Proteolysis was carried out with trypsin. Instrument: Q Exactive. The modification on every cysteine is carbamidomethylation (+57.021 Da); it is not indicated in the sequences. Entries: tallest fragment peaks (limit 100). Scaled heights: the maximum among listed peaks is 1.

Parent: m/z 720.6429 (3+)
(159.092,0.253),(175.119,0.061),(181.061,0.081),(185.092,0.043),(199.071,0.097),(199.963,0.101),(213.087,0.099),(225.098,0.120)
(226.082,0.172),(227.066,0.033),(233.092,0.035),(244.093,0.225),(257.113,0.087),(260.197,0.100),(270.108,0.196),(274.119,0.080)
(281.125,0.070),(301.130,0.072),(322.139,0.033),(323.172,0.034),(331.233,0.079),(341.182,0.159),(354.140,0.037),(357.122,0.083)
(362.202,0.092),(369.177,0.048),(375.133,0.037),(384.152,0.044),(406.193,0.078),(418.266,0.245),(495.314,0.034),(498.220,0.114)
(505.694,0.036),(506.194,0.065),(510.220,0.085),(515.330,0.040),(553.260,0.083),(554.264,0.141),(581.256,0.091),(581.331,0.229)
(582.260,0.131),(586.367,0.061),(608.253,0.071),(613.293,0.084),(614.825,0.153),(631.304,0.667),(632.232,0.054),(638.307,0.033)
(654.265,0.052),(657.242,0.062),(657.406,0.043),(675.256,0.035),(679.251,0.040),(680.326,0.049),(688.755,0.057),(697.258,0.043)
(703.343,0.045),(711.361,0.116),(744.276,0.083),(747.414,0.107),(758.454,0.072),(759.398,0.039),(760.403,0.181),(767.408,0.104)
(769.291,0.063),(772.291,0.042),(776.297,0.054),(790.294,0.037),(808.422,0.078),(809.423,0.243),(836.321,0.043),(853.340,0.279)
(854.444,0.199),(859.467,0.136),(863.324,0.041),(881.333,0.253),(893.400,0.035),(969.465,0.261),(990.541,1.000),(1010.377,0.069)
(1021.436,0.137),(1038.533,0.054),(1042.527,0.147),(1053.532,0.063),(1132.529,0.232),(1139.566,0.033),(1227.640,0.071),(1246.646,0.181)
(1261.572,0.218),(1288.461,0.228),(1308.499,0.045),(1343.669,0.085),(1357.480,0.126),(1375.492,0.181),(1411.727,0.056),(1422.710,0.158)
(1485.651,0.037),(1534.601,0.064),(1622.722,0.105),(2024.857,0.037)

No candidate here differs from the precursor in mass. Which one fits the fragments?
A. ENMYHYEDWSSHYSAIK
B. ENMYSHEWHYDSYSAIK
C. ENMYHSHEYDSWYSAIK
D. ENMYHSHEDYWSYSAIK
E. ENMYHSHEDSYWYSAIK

The answer is ENMYHSHEYDSWYSAIK, option C.

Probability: 0.99
Fragment matches: 969.465 -> y8, 159.092 -> imm W, 881.333 -> b7-H2O, 418.266 -> y4, 1132.529 -> y9, 581.331 -> y5, 1288.461 -> b10-H2O, 244.093 -> b2, 1261.572 -> y10, 854.444 -> y7, 1375.492 -> b11-H2O, 226.082 -> b2-H2O, 1622.722 -> y13, 767.408 -> y6, 260.197 -> y2, 357.122 -> b3-H2O, 744.276 -> b6-H2O, 331.233 -> y3, 1010.377 -> b8-H2O, 657.242 -> b5-H2O, 697.258 -> b11^2, 863.324 -> b13-NH3^2, 790.294 -> b12^2, 1485.651 -> y12, 375.133 -> b3, 354.140 -> int. SHE, 505.694 -> b8-H2O^2, 675.256 -> b5, 893.400 -> y14^2, 322.139 -> int. YSA, 227.066 -> b2-NH3